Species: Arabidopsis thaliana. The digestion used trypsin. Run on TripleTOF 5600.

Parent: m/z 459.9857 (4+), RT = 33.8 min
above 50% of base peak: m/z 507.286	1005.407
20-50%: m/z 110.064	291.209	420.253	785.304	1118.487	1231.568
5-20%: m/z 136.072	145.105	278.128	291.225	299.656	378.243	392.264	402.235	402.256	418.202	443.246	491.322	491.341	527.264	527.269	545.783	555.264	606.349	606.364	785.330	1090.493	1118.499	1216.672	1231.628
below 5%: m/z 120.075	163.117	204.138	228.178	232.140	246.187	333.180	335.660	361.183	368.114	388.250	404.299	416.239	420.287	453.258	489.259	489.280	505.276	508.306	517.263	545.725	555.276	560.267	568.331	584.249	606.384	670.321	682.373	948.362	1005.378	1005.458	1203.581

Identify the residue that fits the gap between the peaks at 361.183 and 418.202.
A gap of 57.019 fits glycine (G), residue mass 57.021.

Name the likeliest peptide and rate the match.
(itraq4)-SEGHDDYGLLVSEK(itraq4) (0.99)

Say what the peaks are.
b1 232.140; b2 361.183; b3 418.202; y2 420.253; y3-H2O 489.280; y3 507.286; a4 527.269; b4 555.264; y4 606.364; b6 785.330; b8 1005.407; a9 1090.493; b9 1118.487; a10 1203.581; b10 1231.568

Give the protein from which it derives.
Calnexin homolog 2 (At5g07340, Q38798), residues 60 to 73 (not unique: other genes encoding it, 2).

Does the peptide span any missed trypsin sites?
No, none.